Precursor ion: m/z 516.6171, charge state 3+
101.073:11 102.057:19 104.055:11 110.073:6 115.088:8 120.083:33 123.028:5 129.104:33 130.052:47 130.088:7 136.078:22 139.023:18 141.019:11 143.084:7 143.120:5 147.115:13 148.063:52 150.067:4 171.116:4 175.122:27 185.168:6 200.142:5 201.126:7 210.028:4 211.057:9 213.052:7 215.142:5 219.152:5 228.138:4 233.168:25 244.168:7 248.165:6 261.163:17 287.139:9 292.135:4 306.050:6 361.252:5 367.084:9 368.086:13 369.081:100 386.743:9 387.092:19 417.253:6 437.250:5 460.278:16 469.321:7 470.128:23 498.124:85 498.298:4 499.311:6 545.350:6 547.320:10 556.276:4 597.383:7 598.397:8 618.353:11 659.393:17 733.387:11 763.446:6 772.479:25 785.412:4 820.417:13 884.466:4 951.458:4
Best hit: AKGLVQMSDAGELTK (strong, 90%)
Modifications: none; Chemical formula: C65H114N18O23S; Mass error: +17.4 ppm; Intensity explained: 23%; Cleavages seen: 10 of 14; Organism: Brochothrix thermosphacta; Precursor neutral mass: 1546.829 Da
Peak assignments:
| m/z | ion |
|---|---|
| 129.10 | y1-H2O+ |
| 120.08 | b3-H2O++ |
| 102.06 | immonium E |
| 147.12 | y1+ |
| 820.42 | y8+ |
| 104.06 | immonium M |
| 101.07 | immonium Q |
| 733.39 | y7+ |
| 618.35 | y6+ |
| 547.32 | y5+ |
| 469.32 | b5+ |
| 597.38 | b6+ |
| 130.09 | y1-NH3+ |
| 248.17 | y2+ |
| 361.25 | y3+ |
| 200.14 | b2+ |
| 951.46 | y9+ |

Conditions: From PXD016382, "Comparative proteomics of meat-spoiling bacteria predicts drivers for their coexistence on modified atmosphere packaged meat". Sample details: material: bacterial cells; medium: meat simulation medium; time: exponential growth phase. Protein digestion was performed with trypsin. The spectra come from Q Exactive HF-X, and fragmentation was by HCD.